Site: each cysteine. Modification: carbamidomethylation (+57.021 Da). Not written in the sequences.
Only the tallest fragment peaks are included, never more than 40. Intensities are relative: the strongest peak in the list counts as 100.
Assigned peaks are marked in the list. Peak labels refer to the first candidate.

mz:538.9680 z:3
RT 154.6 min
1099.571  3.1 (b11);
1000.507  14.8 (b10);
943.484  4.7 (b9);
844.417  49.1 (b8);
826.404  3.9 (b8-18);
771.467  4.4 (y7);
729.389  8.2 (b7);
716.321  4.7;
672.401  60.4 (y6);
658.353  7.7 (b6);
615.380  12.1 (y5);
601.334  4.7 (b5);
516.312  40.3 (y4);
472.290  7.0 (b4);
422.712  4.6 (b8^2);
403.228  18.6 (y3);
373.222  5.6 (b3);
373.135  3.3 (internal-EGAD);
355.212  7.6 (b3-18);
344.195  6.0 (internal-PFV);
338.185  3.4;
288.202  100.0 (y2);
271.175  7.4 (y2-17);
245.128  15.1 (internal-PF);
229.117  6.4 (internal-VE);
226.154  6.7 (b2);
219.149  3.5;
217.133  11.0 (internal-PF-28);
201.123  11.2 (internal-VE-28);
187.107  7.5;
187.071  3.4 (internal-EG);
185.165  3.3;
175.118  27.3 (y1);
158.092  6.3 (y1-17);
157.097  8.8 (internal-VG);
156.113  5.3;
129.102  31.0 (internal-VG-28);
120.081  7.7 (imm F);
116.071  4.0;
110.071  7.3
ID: KPFVEGADVGVLDIR
Estimated probability: 99%
Modifications: none; Chemical formula: C73H119N19O22; Calculated mass: 1613.8777 Da; Error: +2.8 ppm; Bond coverage: 13 of 14; Protein match: Major sperm protein (Bm8272, A0A7I4KRB8); Residues: 92-106; Taxon: Brugia malayi; Stretches of unproven order: K1-P2

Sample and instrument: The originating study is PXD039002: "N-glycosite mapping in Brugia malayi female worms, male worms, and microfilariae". This one is from Brugia malayi. The sample: material: whole worms; time: adult male; treatment: PNGase F deglycosylation in 18O water; extract: total tryptic peptides (no enrichment). The sample was digested using trypsin. Instrument | Q Exactive.